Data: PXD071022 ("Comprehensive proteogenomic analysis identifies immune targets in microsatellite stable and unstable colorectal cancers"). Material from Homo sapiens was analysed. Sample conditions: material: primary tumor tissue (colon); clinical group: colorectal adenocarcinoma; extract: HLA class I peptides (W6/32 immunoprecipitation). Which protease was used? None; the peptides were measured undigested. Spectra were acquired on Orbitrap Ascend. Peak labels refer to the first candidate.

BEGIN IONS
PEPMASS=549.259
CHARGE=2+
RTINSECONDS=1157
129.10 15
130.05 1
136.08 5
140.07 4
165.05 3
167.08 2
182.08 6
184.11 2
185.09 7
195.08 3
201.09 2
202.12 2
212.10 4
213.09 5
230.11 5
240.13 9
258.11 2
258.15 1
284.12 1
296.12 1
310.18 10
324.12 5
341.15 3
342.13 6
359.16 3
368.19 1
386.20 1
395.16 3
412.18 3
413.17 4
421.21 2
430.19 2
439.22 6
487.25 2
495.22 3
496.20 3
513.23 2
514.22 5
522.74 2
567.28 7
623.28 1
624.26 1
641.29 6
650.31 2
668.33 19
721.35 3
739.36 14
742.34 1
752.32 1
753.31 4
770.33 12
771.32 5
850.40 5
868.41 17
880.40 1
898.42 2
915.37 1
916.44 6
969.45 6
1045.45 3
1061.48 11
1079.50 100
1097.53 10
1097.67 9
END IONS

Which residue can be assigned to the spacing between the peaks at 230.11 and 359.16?
A difference of 129.05 is observed; it matches glutamate (E), residue mass 129.04.

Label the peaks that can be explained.
182.08: y1 +Y, 310.18: y2 +K, 439.22: y3 +E, 567.28: y4 +Q, 668.33: y5 +T, 739.36: y6 +A, 868.41: y7 +E, 969.45: y8 +T, 230.11: b2 +QT, 359.16: b3 +E, 430.19: b4 +A, 916.44: b8, 421.21: y3-H2O, 650.31: y5-H2O, 721.35: y6-H2O, 850.40: y7-H2O, 212.10: b2-H2O, 213.09: b2-NH3, 341.15: b3-H2O, 342.13: b3-NH3, 412.18: b4-H2O, 413.17: b4-NH3, 513.23: b5-H2O, 514.22: b5-NH3, 641.29: b6-H2O, 770.33: b7-H2O, 898.42: b8-H2O, 202.12: a2, 201.09: int(EA), 240.13: int(EK-H2O), 258.11: int(QE), 258.15: int(EK), 368.19: int(QEK-H2O), 386.20: int(QEK), 487.25: int(TQEK), 136.08: imm Y

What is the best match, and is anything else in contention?
1) QTEATQEKY (prob. 0.99)